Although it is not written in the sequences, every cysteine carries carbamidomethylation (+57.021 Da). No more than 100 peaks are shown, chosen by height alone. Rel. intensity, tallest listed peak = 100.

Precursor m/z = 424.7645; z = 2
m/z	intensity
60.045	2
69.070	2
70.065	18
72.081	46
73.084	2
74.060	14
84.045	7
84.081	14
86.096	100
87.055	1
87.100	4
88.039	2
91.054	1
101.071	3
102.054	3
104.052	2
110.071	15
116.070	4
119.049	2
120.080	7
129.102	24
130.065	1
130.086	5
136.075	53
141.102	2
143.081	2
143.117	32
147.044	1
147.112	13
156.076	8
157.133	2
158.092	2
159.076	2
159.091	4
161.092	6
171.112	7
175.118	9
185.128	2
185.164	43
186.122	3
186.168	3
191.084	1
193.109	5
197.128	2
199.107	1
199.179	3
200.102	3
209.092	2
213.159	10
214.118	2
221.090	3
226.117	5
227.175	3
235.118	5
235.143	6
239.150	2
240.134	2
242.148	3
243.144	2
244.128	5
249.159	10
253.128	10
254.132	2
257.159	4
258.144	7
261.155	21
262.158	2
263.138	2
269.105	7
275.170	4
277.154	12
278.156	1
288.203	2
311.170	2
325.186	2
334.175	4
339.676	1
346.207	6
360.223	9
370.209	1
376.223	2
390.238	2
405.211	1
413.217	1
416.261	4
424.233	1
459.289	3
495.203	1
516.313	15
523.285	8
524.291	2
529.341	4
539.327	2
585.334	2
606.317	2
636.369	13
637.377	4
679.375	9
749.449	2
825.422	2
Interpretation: VILYVNK
Confidence in the match: 99%
Not ruled out: nothing close
Modified residues: none | Elemental formula: C41H69N9O10 | Theoretical neutral mass: 847.5167 Da | Precursor mass error: -2.7 ppm | Intensity explained: 59% | Backbone bonds with an ion: 6 of 6 | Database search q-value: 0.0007 | Precursor neutral mass: 847.514 Da
What each peak is:
imm. L/I: 86.10
imm. Y: 136.08
imm. V: 72.08
a2: 185.16
y1-H2O: 129.10
y2: 261.16
imm. K-NH3: 84.08
y1: 147.11
y5: 636.37
internal LY: 277.15
b2: 213.16
internal LY-CO: 249.16
y3: 360.22
y4: 523.29
internal YV-CO: 235.14
y2-NH3: 244.13
y1-NH3: 130.09
y5 13C: 637.38
imm. L/I 13C: 87.10
internal IL-CO: 199.18
internal VN-CO: 186.12
a2 13C: 186.17
internal IL: 227.18
internal LYV: 376.22
internal YV: 263.14
internal VN: 214.12
internal ILY: 390.24
y6: 749.45
y4 13C: 524.29
y2-H2O: 243.14
y2 13C: 262.16
imm. V 13C: 73.08
internal LY 13C: 278.16
imm. N: 87.06

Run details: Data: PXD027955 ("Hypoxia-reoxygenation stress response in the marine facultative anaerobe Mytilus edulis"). Organism: Mytilus edulis. The protease used was trypsin. Data acquired on Q Exactive.